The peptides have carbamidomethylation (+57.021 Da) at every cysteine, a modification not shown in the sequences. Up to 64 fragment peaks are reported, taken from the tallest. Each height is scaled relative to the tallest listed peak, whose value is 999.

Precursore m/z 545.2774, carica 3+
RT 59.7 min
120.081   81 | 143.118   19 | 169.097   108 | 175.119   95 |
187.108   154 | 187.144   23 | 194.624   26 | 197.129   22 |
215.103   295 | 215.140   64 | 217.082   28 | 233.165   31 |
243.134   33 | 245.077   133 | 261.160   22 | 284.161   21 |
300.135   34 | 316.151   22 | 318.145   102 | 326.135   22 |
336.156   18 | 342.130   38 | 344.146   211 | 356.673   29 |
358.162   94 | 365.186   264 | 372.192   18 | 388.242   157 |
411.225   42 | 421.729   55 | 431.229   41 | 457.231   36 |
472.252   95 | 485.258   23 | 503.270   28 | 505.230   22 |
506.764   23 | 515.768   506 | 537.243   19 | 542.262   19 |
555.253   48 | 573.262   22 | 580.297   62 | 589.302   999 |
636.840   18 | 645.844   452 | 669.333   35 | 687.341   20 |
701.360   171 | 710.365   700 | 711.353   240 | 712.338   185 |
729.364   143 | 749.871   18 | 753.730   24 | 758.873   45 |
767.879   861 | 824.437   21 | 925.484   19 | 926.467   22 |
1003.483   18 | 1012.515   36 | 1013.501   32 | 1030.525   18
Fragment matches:
175.119	y(1)
388.242	y(3)
194.624	y(3)++
503.270	y(4)
729.364	y(6)
365.186	y(6)++
421.729	y(7)++
472.252	y(8)++
1030.525	y(9)
515.768	y(9)++
589.302	y(10)++
645.844	y(11)++
710.365	y(12)++
767.879	y(13)++
215.103	b(2)
344.146	b(3)
457.231	b(4)
485.258	y(4)-H2O
243.134	y(4)-H2O++
711.353	y(6)-H2O
712.338	y(6)-NH3
356.673	y(6)-NH3++
824.437	y(7)-H2O
925.484	y(8)-H2O
926.467	y(8)-NH3
1012.515	y(9)-H2O
1013.501	y(9)-NH3
506.764	y(9)-H2O++
580.297	y(10)-H2O++
636.840	y(11)-H2O++
701.360	y(12)-H2O++
758.873	y(13)-H2O++
326.135	b(3)-H2O
187.108	a(2)
316.151	a(3)
187.144	internal-TI-CO
197.129	internal-TI-H2O
215.140	internal-TI
217.082	internal-DE-CO
233.165	internal-LF-CO
245.077	internal-DE
261.160	internal-LF
318.145	internal-FST-H2O
336.156	internal-FST
342.130	internal-PED
358.162	internal-DEL
505.230	internal-DELF
555.253	internal-PEDGR
120.081	imm F
Proposed sequence: VDELFSTIPEDGRR
ID confidence: 99%
Close rivals: none
Mods: none
Matched intensity: 94%
Bonds covered: 11 of 13
From protein: NAD(P)-binding domain-containing protein (KIW84_075688, A0A9D4ZZT6)
Protein positions: 344-357
Species: Pisum sativum
Observed mass: 1632.810 Da

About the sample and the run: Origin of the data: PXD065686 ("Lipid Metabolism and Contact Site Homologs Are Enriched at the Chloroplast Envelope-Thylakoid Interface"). The biological material was derived from Lathyrus oleraceus. Sample details: material: chloroplast membrane fraction; extract: sucrose gradient membrane fraction, in-gel tryptic digest. Digestion: trypsin. For these measurements the instrument was Orbitrap Eclipse.